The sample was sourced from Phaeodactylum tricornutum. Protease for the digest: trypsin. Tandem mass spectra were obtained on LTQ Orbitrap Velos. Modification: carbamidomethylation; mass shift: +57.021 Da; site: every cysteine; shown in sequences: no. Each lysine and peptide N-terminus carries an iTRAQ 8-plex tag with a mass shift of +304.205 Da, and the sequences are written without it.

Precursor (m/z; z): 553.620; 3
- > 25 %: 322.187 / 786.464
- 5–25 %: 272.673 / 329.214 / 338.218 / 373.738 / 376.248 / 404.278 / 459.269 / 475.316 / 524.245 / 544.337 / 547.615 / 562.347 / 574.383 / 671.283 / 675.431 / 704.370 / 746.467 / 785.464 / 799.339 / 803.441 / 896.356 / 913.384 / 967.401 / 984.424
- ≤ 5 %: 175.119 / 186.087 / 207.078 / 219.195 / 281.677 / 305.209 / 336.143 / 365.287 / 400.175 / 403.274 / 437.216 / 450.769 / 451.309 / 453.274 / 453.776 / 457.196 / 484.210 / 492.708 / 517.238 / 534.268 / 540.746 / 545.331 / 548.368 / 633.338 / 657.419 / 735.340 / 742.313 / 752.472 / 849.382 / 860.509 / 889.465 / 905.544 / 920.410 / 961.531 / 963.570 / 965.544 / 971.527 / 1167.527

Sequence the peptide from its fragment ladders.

From precursor m/z 553.620 and charge 3+, the neutral mass comes to 1657.838 Da.

y ions read from the C-terminal end; the starting point is water plus a proton (19.018):
y1 175.119: +156.101 = R
y3 437.216: +262.097 = a gap that may be D + F, or M + M (this step gives no order)
y4 524.245: +87.029 = S
y5 671.283: +147.038 = M(+15.99)
y6 742.313: +71.030 = A
y7 799.339: +57.026 = G
y8 913.384: +114.045 = N
y9 984.424: +71.040 = A
From the final y ion to the full peptide (MH+): 674.42 = an unread stretch

b ions: N-terminus first, starting mass one proton (1.007):
b1 376.248: +375.241 = A with the terminal +304.21
b2 475.316: +99.068 = V
b3 562.347: +87.031 = S
b4 675.431: +113.084 = L/I
b5 746.467: +71.036 = A
b6 860.509: +114.042 = N

Reading, N- to C-terminus: AVSLANGAM(+15.99)S[262.097]R (unresolved stretches are given as masses). Mass does not tell L from I, so L stands for either.

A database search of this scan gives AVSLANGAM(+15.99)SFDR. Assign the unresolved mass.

FD weighs 262.095, for the gap of 262.097.
The peptide's calculated mass is 1657.840 Da.

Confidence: 98%
Assigned peaks:
175.12 y1
305.21 intact tag
336.14 y5^2
376.25 b1
400.18 y7^2
437.22 y3
457.20 y8^2
475.32 b2
492.71 y9^2
524.25 y4
540.75 y10-NH3^2
544.34 b3-H2O
547.62 precursor-H2O^3
562.35 b3
657.42 b4-H2O
671.28 y5
675.43 b4
735.34 y7-CH4SO
742.31 y6
746.47 b5
799.34 y7
849.38 y8-CH4SO
860.51 b6
896.36 y8-NH3
913.38 y8
967.40 y9-NH3
971.53 b8-NH3
984.42 y9
1167.53 y11-NH3